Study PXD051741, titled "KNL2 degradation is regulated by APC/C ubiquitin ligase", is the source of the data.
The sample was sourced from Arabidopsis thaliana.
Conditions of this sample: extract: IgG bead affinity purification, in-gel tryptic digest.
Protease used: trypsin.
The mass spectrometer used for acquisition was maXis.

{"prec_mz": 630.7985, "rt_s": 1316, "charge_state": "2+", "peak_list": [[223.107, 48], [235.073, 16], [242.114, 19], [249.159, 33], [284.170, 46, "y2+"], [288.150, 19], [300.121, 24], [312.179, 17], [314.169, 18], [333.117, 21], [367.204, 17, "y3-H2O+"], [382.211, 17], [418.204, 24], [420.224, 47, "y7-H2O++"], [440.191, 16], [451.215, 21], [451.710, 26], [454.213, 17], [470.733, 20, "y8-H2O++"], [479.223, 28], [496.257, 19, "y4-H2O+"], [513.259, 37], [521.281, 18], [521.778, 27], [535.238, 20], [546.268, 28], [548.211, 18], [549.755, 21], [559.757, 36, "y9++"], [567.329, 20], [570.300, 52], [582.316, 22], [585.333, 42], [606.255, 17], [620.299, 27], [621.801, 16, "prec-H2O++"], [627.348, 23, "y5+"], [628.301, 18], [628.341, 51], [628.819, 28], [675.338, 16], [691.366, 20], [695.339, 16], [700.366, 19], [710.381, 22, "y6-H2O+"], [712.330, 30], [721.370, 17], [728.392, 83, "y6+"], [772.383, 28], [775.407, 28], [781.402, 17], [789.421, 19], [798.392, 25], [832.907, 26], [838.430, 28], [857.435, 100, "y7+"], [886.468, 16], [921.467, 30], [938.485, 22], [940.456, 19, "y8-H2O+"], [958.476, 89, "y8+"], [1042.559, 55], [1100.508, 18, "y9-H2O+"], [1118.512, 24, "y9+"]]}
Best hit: AAC[+57.0215]TETIETHK
Certainty: 99%
Mods: carbamidomethylation on C3; Molecular formula: C51H85N15O20S; Calculated mass: 1259.5816 Da; Error: +0.7 ppm; Bonds covered: 6 of 10; Observed mass: 1259.582 Da